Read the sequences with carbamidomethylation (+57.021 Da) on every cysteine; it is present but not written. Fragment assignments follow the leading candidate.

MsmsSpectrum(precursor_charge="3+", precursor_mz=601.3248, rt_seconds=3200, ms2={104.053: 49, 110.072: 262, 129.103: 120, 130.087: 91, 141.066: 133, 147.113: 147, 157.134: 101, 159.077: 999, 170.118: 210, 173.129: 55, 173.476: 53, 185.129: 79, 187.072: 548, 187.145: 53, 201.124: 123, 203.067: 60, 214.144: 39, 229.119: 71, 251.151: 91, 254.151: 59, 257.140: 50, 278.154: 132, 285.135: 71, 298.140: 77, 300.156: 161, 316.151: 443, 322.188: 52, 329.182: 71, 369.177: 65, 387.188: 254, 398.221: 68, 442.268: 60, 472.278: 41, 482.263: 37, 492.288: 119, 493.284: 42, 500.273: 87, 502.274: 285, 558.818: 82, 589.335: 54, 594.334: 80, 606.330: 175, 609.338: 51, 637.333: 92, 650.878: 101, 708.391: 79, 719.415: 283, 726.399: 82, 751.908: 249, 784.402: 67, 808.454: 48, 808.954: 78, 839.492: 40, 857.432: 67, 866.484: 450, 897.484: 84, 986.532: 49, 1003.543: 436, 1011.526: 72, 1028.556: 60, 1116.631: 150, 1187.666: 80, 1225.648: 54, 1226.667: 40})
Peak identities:
104.05: immonium M
110.07: immonium H
129.10: y1-H2O
130.09: y1-NH3
147.11: y1
157.13: int AL-CO
159.08: a2
173.13: int LS-CO
185.13: int AL
187.07: b2
201.12: int LS
203.07: int SD
229.12: int DL
251.15: int LH
257.14: int HF-CO
278.15: y2
285.14: int HF
298.14: int LSD-H2O
300.16: b3
316.15: int LSD
322.19: int ALH
329.18: int NK[hydroxyisobutyryl]
369.18: b4-H2O
387.19: b4
398.22: int LHF
442.27: int LNK[hydroxyisobutyryl]
492.29: y3
502.27: y7^2
558.82: y8^2
589.34: int FLNK[hydroxyisobutyryl]
594.33: y9^2
606.33: y4
650.88: y10^2
708.39: y11^2
719.42: y5
751.91: y12^2
808.45: y13^2
808.95: y13^2 isotope
866.48: y6
1003.54: y7
1116.63: y8
1187.67: y9
First choice: DALSDLALHFLNK[hydroxyisobutyryl]MK [highly likely, 90%]
Chemical formula: C81H132N20O24S
Calculated mass: 1800.9444 Da
Matched intensity: 82%
Cleavages seen: 13 of 14
From protein: T-complex protein 1 subunit delta (Cct4, P80315)
Protein's organism: Mus musculus

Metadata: The origin of the sample is Mus musculus. Cleaved with trypsin. The mass spectrometer used was Q Exactive Plus, with HCD as the fragmentation method.